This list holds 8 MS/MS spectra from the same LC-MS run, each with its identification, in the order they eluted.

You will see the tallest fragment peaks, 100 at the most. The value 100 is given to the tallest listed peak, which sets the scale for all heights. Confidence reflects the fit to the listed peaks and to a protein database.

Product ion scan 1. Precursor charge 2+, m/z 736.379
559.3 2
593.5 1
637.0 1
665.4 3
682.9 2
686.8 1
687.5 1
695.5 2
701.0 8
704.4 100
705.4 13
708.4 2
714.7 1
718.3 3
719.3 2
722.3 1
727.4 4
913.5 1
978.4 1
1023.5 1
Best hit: [TMT6plex]-SIEQSGM[Oxidation]YGVR
Estimated confidence: probable
Other contenders: none
Mods: a TMT 6/10/11-plex tag on the N-terminus and oxidation on M7 | Bonds covered: 0 of 10 | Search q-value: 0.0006 | Precursor neutral mass: 1470.743 Da
Fragment ions:
prec-H2O^2	727.4

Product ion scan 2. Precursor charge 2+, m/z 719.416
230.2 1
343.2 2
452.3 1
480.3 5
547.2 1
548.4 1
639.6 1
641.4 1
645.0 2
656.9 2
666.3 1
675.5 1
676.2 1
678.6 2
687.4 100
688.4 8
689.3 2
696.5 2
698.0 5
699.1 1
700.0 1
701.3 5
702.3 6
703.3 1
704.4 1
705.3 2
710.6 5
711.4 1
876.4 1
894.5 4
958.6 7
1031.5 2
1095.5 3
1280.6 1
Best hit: [TMT6plex]-LHPQVLQAM[Oxidation]R
Estimated confidence: probable
Other contenders: none
Mods: a TMT 6/10/11-plex tag on the N-terminus and oxidation on M9 | Bonds covered: 3 of 9 | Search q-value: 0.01 | Precursor neutral mass: 1436.817 Da
Fragment ions:
b1	343.2
a2	452.3
b2	480.3
b4-H2O	687.4
b4	705.3
prec-H2O^2	710.6
y8	958.6
y9	1095.5

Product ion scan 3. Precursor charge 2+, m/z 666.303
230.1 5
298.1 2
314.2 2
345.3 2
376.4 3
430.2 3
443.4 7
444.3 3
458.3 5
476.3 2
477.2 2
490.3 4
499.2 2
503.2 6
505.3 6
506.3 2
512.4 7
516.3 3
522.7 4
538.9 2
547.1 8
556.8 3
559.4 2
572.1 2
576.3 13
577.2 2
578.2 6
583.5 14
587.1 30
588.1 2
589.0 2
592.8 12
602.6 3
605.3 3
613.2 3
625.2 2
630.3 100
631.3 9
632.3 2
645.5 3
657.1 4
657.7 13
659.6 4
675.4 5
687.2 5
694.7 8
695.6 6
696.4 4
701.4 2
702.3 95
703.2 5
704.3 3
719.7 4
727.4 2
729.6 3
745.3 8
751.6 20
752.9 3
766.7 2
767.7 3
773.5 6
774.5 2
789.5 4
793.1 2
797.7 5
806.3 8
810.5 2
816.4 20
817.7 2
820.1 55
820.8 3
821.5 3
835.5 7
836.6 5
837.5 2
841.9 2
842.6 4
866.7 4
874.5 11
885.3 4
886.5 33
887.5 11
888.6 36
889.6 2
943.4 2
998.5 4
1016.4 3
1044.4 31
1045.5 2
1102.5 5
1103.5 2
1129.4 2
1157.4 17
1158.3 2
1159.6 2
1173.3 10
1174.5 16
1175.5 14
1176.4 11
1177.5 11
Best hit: [TMT6plex]-C[Nethylmaleimide]EDNC[Nethylmaleimide]IR
Estimated confidence: confident
Other contenders: none
Mods: a TMT 6/10/11-plex tag on the N-terminus, N-ethylmaleimide on C1 and N-ethylmaleimide on C5 | Bonds covered: 6 of 6 | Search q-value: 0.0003 | Precursor neutral mass: 1330.591 Da
Fragment ions:
a1	430.2
b1	458.3
y3-NH3	499.2
y3	516.3
b2	587.1
b2 M+1	588.1
y4-NH3	613.2
y4	630.3
y4 M+1	631.3
b3	702.3
b3 M+1	703.2
y5-H2O	727.4
y5	745.3
b4	816.4
y6	874.5
b5	1044.4
b5 M+1	1045.5
b6	1157.4
b6 M+1	1158.3

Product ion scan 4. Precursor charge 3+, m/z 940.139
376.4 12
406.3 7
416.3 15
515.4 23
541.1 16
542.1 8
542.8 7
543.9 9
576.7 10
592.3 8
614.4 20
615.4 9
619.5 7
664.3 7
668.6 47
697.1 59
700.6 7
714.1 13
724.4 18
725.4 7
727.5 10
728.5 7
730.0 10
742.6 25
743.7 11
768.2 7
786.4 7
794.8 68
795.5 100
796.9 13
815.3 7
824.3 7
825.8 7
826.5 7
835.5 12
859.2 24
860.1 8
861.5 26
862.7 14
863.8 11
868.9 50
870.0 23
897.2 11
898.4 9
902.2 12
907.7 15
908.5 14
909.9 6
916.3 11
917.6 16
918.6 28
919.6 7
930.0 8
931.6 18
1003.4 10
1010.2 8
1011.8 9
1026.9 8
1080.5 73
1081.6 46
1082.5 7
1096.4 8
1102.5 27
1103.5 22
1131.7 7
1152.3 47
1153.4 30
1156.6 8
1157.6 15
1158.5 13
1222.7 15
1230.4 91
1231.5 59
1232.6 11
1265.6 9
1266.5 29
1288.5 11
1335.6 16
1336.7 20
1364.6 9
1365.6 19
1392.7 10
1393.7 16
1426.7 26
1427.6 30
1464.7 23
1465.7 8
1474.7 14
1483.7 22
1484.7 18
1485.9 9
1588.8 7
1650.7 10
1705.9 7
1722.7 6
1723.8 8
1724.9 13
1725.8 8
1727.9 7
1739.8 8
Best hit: [TMT6plex]-ASGGGEC[Nethylmaleimide]SVQPVGPSAPDTYEVK[TMT6plex]
Estimated confidence: confident
Other contenders: none
Mods: a TMT 6/10/11-plex tag on the N-terminus, N-ethylmaleimide on C7 and a TMT 6/10/11-plex tag on K23 | Bonds covered: 10 of 22 | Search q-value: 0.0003 | Precursor neutral mass: 2817.395 Da
Fragment ions:
y1	376.4
b11^2	664.3
y10^2	668.6
y11^2	697.1
b12^2	714.1
b13^2	742.6
y13^2	794.8
y14^2	859.2
b7	916.3
b17^2	918.6
b8	1003.4
y7	1080.5
y7 M+1	1081.6
b9	1102.5
b9 M+1	1103.5
b10	1230.4
b10 M+1	1231.5
y10	1335.6
y11	1392.7
b12	1426.7
b13	1483.7
b13 M+1	1484.7
y13	1588.8

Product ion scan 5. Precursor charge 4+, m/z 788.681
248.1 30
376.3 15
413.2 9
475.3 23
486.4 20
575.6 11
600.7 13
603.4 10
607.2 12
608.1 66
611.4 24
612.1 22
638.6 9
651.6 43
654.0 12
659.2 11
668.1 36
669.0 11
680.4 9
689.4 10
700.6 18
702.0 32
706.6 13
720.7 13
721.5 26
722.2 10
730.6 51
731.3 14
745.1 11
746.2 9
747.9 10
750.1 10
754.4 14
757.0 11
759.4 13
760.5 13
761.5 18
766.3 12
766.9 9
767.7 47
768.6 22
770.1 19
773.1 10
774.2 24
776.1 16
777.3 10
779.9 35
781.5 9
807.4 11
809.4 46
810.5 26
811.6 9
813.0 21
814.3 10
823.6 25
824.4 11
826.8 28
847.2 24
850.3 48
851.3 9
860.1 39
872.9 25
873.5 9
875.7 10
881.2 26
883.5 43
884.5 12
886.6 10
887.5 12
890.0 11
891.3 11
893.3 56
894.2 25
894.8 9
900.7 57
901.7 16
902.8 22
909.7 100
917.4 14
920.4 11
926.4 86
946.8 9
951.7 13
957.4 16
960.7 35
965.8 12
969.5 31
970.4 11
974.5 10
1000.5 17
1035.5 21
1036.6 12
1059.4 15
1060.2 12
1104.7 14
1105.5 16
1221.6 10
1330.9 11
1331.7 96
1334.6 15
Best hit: [TMT6plex]-QQPPEPEWIGDGEGTSPADK[TMT6plex]VVK[TMT6plex]
Estimated confidence: confident
Other contenders: none
Mods: a TMT 6/10/11-plex tag on the N-terminus, a TMT 6/10/11-plex tag on K20 and a TMT 6/10/11-plex tag on K23 | Bonds covered: 14 of 22 | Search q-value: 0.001 | Precursor neutral mass: 3150.695 Da
Fragment ions:
y1	376.3
y2	475.3
b2	486.4
y7^2	608.1
y8^2	651.6
b9^2	668.1
b4	680.4
y9^2	702.0
y10^2	730.6
b5	809.4
b5 M+1	810.5
y12^2	823.6
b13^2	847.2
b14^2	875.7
y13^2	881.2
y14^2	909.7
b15^2	926.4
b16-H2O^2	960.7
b16^2	969.5
b7	1035.5
b7 M+1	1036.6
y16^2	1059.4
b8	1221.6
b9	1334.6

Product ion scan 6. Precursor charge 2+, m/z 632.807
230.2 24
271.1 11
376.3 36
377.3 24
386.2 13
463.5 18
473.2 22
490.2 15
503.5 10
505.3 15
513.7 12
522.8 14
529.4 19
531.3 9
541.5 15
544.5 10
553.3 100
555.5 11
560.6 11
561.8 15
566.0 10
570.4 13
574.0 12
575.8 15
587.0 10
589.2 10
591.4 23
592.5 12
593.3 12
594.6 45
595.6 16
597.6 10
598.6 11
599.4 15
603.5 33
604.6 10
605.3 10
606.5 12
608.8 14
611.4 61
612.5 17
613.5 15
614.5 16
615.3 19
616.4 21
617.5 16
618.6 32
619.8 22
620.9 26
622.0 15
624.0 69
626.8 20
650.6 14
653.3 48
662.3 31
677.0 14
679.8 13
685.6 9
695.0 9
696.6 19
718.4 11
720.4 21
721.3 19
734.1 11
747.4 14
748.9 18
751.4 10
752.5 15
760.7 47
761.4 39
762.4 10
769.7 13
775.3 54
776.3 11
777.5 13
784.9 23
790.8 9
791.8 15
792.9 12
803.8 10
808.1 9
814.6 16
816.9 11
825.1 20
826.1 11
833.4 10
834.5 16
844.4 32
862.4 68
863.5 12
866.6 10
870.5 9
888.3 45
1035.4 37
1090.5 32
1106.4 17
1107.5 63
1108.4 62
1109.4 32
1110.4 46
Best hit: [TMT6plex]-FGC[Nethylmaleimide]LSC[Nethylmaleimide]R
Estimated confidence: probable
Other contenders: none
Mods: a TMT 6/10/11-plex tag on the N-terminus, N-ethylmaleimide on C3 and N-ethylmaleimide on C6 | Bonds covered: 5 of 6 | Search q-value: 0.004 | Precursor neutral mass: 1263.599 Da
Fragment ions:
y2-NH3	386.2
y3-NH3	473.2
y3	490.2
prec-H2O^2	624.0
b3	662.3
b4	775.3
b4 M+1	776.3
b5-H2O	844.4
b5	862.4
b5 M+1	863.5
y6	888.3
b6	1090.5

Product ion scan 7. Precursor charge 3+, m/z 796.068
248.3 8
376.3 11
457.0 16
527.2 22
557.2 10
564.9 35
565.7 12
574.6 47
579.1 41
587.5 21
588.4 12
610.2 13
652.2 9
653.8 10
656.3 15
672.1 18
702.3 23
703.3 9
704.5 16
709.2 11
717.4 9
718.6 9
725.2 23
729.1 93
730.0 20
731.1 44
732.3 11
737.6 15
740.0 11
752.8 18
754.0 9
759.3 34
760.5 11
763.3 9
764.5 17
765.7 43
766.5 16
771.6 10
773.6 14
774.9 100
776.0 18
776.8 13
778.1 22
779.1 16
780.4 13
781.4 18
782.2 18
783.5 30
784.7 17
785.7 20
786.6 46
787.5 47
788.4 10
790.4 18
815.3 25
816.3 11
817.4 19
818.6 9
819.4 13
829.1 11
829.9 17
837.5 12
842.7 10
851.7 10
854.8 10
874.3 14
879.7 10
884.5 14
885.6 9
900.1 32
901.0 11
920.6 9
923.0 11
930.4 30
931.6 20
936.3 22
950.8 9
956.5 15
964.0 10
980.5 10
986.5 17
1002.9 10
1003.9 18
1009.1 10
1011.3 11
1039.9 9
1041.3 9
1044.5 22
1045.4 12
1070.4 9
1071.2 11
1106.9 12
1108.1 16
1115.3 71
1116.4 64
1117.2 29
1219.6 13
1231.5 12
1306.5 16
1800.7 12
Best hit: [TMT6plex]-K[TMT6plex]PC[Nethylmaleimide]PFWNDINQC[Nethylmaleimide]GR
Estimated confidence: confident
Other contenders: none
Mods: a TMT 6/10/11-plex tag on the N-terminus, a TMT 6/10/11-plex tag on K1, N-ethylmaleimide on C3 and N-ethylmaleimide on C12 | Bonds covered: 9 of 13 | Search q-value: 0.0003 | Precursor neutral mass: 2385.182 Da
Fragment ions:
b3^2 or y7-H2O^2	457.0
b5^2	579.1
b1	587.5
b6^2	672.1
y5	702.3
y5 M+1	703.3
b7^2	729.1
b8^2	786.6
prec-H2O^3	790.4
y6	815.3
y6 M+1	816.3
a3	884.5
b10^2	900.1
y7	930.4
y7 M+1	931.6
b11^2	964.0
y8	1044.5
y8 M+1	1045.4
b13^2	1106.9

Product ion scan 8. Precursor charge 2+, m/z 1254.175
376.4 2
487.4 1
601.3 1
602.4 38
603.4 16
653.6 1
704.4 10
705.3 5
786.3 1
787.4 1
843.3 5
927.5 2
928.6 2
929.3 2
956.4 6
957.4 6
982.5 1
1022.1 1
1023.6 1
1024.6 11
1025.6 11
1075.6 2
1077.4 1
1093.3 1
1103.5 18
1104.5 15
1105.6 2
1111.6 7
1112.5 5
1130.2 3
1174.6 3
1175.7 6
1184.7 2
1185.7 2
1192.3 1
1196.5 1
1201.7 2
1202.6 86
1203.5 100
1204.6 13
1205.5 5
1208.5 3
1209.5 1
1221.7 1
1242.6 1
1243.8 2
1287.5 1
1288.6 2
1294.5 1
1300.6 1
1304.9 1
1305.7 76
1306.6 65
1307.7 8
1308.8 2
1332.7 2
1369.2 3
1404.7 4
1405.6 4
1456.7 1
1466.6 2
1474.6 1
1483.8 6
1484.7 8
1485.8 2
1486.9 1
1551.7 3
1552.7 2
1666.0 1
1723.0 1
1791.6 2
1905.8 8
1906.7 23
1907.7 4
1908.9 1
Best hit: [TMT6plex]-SC[Nethylmaleimide]GPSGLFVPPSPPLDPEK[TMT6plex]
Estimated confidence: confident
Other contenders: none
Mods: a TMT 6/10/11-plex tag on the N-terminus, N-ethylmaleimide on C2 and a TMT 6/10/11-plex tag on K19 | Bonds covered: 8 of 18 | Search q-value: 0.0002 | Precursor neutral mass: 2506.335 Da
Fragment ions:
y1	376.4
y3 or b3	602.4
b6	843.3
b7	956.4
y7	1024.6
b8	1103.5
b8 M+1	1104.5
y8	1111.6
y8 M+1	1112.5
a9	1174.6
b9	1202.6
y9	1208.5
y9 M+1	1209.5
y10	1305.7
y10 M+1	1306.6
y11	1404.7
y11 M+1	1405.6
b12	1483.8
y12	1551.7
b16 or y16	1905.8

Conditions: The sample material stems from Mus musculus. Enzymatic digestion was performed using trypsin. The mass spectrometer used was LTQ Orbitrap Velos, with CID as the fragmentation method. MS2 resolution: low (0.5 m/z tolerance).